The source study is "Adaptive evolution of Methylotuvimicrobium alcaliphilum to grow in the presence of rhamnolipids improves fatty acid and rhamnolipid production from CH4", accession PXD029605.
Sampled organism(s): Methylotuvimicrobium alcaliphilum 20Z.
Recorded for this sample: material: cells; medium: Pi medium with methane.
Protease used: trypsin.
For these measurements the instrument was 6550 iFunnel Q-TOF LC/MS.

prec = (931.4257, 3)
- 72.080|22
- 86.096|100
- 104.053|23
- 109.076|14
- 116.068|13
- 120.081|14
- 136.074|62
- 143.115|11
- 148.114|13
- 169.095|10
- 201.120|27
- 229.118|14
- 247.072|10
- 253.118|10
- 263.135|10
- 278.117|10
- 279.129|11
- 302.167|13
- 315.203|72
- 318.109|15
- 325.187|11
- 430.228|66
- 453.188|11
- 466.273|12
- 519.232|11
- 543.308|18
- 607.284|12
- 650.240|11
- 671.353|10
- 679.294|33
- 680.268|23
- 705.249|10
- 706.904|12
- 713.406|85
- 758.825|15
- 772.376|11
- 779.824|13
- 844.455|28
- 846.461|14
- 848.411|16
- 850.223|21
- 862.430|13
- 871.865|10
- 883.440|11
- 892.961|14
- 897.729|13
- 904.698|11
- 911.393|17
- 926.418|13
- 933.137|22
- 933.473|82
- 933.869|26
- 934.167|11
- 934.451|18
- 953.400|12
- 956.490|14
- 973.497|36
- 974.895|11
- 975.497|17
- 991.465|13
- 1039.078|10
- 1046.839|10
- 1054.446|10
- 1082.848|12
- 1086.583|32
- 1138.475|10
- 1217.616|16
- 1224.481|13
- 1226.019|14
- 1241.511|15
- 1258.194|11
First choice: GTGNFGYNAATGEYGDMIEMGILDPAK
Match confidence: probable
Mods: none | Formula: C121H182N30O42S2 | Matched intensity: 51% | Cleavages seen: 11 of 26 | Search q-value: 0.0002 | Order not shown by the fragments: G1-N8, G12-D16, G21-I22, P25-K27
Assignments: 86.096 imm. L/I, 713.406 y7, 315.203 y3, 430.228 y4, 136.074 imm. Y, 973.497 y9, 679.294 b7-H2O, 1086.583 y10, 844.455 y8, 201.120 y2-NH3, 104.053 imm. M, 680.268 b7-NH3, 543.308 y5, 1217.616 y11, 318.109 int EMG, 956.490 y9-NH3, 229.118 int LD, 120.081 imm. F, 991.465 y19++, 953.400 b10, 169.095 int PA, 247.072 int DM, 1054.446 b11